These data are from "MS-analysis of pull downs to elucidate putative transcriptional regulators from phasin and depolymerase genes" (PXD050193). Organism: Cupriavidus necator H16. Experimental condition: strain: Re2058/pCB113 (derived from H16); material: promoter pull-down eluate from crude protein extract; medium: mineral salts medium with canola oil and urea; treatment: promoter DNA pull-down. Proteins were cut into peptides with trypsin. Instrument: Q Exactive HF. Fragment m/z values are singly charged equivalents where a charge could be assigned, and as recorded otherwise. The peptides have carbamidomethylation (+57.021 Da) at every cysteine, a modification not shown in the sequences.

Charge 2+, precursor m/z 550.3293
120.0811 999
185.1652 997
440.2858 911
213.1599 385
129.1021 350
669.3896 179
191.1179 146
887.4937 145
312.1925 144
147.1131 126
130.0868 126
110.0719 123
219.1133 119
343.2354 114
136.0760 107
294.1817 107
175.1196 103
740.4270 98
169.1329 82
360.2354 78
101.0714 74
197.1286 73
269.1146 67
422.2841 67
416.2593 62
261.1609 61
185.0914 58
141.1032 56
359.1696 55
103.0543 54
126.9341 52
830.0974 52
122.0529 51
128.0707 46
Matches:
1. VIFASAAPPVK	very high, 99%
Calculated monoisotopic mass: 1098.6437 Da; Bonds covered: 6 of 10; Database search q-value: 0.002; Protein: Amidophosphoribosyltransferase (purF, Q0K8I2); Protein positions: 391-401; Precursor neutral mass: 1098.644 Da
Peak annotations:
120.0811 → immonium F
129.1021 → y1-H2O
130.0868 → y1-NH3
147.1131 → y1
169.1329 → internal PV-CO
185.1652 → a2
191.1179 → internal FA-CO
197.1286 → internal PV
213.1599 → b2
219.1133 → internal FA
261.1609 → internal IF
294.1817 → internal PPV
343.2354 → y3
440.2858 → y4
669.3896 → y7
740.4270 → y8
887.4937 → y9